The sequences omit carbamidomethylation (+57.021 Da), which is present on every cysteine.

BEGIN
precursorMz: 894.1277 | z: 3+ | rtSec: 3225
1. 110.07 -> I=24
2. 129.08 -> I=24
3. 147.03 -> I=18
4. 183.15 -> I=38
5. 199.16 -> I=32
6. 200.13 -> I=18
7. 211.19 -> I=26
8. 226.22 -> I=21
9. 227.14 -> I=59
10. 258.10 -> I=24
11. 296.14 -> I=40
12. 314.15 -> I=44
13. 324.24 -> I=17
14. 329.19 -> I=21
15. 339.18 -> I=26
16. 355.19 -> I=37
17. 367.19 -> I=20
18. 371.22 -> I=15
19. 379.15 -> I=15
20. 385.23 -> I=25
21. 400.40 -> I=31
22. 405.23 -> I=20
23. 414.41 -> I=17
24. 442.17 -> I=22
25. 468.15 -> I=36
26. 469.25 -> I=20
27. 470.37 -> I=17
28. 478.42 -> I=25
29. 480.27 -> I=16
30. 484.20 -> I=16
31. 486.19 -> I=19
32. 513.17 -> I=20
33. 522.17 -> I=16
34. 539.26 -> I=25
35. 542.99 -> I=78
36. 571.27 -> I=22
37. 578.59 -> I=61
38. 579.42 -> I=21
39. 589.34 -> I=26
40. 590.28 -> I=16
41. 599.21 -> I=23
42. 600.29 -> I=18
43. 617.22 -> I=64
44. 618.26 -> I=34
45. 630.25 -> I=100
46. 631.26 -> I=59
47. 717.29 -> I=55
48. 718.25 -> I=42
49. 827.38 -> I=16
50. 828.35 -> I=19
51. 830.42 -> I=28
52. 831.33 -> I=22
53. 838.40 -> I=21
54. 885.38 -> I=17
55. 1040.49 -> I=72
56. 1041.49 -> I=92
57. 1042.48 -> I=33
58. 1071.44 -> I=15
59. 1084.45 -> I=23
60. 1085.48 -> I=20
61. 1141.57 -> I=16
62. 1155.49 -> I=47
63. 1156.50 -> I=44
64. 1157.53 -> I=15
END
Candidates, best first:
- GALHTHPLQEAPESATPLLSPQEEK (99%)
Modifications: none
Calculated mass: 2679.3504 Da
Precursor mass error: +4.0 ppm
Intensity explained: 40%
Precursor neutral mass: 2679.361 Da
Assigned peaks:
y5: 630.25
b10++: 542.99
y9: 1040.49
b6: 617.22
y6: 717.29
b11: 1155.49
b6 13C: 618.26
y7: 830.42
b9++: 478.42
y2-H2O: 258.10
immonium H: 110.07
b2 or y1-H2O: 129.08
b10: 1084.45
b6-H2O: 599.21
y10++: 571.27
b10 13C: 1085.48
y3: 405.23
y1: 147.03
b8++: 414.41
b5: 480.27
b8: 827.38
y10: 1141.57
b4: 379.15

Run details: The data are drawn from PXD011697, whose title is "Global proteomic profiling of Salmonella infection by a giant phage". Material from Salmonella phage SPN3US was analysed. Sample details: material: cells; medium: M9CA medium with glucose. Enzymatic digestion was performed using trypsin. MS used: Orbitrap Fusion Lumos. The fragment scans are low resolution (about ±0.5 m/z).